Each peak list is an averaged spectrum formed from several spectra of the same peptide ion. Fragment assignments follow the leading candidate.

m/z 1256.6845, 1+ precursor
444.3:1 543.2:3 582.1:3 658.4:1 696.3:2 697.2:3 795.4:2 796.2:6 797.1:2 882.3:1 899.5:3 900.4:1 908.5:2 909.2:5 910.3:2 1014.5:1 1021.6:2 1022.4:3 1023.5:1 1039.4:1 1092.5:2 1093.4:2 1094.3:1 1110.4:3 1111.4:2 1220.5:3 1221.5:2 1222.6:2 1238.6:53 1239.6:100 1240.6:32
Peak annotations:
543.2 → y5
899.5 → y8
900.4 → y8 isotope
1092.5 → b10-H2O
1238.6 → parent-H2O
1239.6 → parent-NH3
First choice: QNDQIDVLLAK
Certainty: confident, 99%
Next best: none found
Mods: none
Elemental formula: C54H93N15O19
Calculated monoisotopic mass: 1255.6772 Da
Bond coverage: 2 of 10
Species: Escherichia coli

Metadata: The material is from Escherichia coli. Precursor fragmentation: CID. MS2 resolution: low (0.5 m/z tolerance).